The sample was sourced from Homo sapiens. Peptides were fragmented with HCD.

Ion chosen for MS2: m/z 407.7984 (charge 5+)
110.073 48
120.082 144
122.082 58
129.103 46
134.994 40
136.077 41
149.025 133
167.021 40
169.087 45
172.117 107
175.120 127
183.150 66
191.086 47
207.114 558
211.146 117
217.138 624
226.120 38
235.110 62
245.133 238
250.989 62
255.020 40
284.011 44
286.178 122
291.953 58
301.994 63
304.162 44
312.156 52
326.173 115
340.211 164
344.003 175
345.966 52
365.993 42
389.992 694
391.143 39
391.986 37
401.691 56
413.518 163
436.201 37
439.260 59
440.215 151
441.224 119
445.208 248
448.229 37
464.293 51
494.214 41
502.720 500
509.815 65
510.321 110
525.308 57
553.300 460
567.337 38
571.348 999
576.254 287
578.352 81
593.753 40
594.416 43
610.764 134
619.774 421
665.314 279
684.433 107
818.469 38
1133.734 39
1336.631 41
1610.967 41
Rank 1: IPIDNIMSFDSHSHHER (high)
Formula: C87H131N27O28S | Error: +8.8 ppm | From protein: Neurogenic differentiation factor 1 (NEUROD1, Q13562) | Residues: 328-344 | Organism: Homo sapiens | Residues whose order the peaks leave open: I1-P2, I3-D4, I6-M7, S13-H14
Ions assigned:
y1 +R	175.120
y2 +E	304.162
y3 +H	441.224
y5 +SH	665.314
y6^2+ +H	401.691
y7^2+ +S	445.208
y8^2+ +D	502.720
y9^2+ +F	576.254
y10^2+ +S	619.774
y10^3+	413.518
b2 +IP	211.146
b4 +ID	439.260
b5 +N	553.300
y7-H2O^2+	436.201
y8-NH3^2+	494.214
y10-H2O^2+	610.764
a2	183.150
a5	525.308
internal PID	326.173
internal PIDN	440.215
imm(H)	110.073
imm(F)	120.082